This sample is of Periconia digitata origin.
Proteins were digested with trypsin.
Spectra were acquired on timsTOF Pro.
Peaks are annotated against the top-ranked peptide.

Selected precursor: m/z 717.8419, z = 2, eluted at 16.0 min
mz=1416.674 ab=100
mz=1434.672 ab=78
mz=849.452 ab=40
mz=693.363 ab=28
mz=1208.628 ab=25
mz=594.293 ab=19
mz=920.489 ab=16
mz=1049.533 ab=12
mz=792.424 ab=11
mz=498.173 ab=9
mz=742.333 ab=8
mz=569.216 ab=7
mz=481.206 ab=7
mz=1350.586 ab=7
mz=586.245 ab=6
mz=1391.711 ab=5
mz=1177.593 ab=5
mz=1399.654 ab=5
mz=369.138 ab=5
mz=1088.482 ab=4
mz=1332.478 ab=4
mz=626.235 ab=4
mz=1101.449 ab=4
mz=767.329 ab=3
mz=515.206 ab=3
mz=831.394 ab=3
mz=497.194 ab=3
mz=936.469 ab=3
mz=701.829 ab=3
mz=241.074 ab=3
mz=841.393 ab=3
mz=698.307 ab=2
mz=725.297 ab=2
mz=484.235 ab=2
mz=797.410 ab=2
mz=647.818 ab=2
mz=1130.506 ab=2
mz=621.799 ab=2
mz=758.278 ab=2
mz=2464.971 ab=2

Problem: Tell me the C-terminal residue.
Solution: Histidine, i.e. H.

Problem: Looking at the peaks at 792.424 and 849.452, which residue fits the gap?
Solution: The gap comes to 57.028. The residue that fits is glycine (G), residue mass 57.021.

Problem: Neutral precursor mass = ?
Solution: 1433.669 Da, where the mass equals 2 times (m/z − 1.00728).

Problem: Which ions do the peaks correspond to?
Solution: b3-NH3 = 369.138; y4 = 481.206; b4-H2O = 497.194; b4-NH3 = 498.173; b4 = 515.206; b5-NH3 = 569.216; b5 = 586.245; y5 = 594.293; b6-NH3 = 626.235; y6 = 693.363; b7-NH3 = 725.297; b7 = 742.333; y7 = 792.424; b8 = 841.393; y8 = 849.452; y9 = 920.489; b9-H2O = 936.469; y10 = 1049.533; y11 = 1177.593

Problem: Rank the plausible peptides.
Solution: QEQEAGVVLNNPH
Posterior probability: 99%
Other candidates: none found

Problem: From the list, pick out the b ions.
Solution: b4, b5, b7 and b8.

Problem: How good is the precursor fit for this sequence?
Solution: The mass error is -14.4 ppm, as the calculated m/z is 717.8522.